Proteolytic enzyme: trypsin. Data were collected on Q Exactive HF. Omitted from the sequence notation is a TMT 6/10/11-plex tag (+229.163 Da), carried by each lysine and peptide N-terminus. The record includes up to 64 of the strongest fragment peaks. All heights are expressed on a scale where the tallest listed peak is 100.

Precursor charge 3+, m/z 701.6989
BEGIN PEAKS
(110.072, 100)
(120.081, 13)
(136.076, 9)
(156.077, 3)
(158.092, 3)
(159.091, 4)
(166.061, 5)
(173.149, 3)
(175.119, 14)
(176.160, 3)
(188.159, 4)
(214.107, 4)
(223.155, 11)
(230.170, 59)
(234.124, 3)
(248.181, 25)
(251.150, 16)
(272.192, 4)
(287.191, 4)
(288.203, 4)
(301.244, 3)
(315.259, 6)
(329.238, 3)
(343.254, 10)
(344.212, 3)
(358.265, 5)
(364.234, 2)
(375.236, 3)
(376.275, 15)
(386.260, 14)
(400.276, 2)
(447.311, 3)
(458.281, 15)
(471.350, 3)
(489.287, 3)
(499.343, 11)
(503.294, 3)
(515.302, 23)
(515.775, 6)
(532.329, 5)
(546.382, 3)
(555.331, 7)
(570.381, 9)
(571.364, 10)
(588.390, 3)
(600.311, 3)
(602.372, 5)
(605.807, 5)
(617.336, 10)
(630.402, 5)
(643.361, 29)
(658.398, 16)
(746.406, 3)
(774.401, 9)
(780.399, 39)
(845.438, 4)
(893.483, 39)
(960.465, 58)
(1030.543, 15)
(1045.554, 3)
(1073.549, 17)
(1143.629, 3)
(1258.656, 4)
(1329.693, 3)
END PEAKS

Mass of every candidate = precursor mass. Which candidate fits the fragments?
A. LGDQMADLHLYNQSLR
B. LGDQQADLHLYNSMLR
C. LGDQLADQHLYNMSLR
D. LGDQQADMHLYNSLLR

It's A: LGDQMADLHLYNQSLR. Matched b and y ions stand at 21 for A, 6 for B, 7 for C and 7 for D.

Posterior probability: 99%
Annotated peaks: 110.072 is H immonium, 136.076 is Y immonium, 158.092 is y1-NH3, 175.119 is y1, 223.155 is internal LH-CO, 230.170 is intact tag, 251.150 is internal LH, 288.203 is y2, 315.259 is a1, 343.254 is b1, 364.234 is internal LHL, 375.236 is y3, 400.276 is b2, 503.294 is y4, 515.302 is b3, 515.775 is y8++, 600.311 is y5-NH3, 605.807 is b9++, 617.336 is y5, 643.361 is b4, 746.406 is a5, 774.401 is b5, 780.399 is y6, 845.438 is b6, 893.483 is y7, 960.465 is b7, 1030.543 is y8, 1045.554 is a8, 1073.549 is b8, 1143.629 is y9, 1258.656 is y10, 1329.693 is y11